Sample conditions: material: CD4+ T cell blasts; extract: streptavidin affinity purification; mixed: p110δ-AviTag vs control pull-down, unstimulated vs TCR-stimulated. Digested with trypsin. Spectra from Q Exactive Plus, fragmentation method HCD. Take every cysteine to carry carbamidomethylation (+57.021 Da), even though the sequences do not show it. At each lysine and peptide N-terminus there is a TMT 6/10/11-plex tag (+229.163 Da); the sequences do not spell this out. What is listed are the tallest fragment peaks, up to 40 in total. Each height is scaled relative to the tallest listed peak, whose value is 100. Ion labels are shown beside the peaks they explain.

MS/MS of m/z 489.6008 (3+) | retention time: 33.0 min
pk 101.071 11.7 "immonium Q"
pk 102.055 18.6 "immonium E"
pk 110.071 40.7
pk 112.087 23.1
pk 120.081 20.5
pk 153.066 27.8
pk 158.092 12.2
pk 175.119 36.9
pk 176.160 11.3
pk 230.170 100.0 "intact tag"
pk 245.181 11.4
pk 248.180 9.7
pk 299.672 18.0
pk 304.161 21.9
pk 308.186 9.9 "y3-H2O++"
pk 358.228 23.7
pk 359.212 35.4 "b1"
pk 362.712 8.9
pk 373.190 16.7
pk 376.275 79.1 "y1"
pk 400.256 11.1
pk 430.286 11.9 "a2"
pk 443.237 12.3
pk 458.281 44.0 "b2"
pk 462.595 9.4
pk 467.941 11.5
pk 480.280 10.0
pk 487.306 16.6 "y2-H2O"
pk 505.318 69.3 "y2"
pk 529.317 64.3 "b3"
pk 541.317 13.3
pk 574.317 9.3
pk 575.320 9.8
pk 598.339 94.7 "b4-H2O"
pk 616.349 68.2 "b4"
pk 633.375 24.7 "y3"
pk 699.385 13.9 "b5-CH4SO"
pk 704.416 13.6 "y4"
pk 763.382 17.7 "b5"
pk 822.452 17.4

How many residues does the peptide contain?
Peptide length = 9 residues.

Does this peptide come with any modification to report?
The answer is yes: oxidation on M5.

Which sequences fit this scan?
{"EVASM[+15.9949]AQEK": "99%"}

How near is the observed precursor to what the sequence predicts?
The expected m/z is 489.6024, making the error -3.2 ppm.

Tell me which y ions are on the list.
y1, y2, y3 and y4.

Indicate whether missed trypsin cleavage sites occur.
The peptide contains none.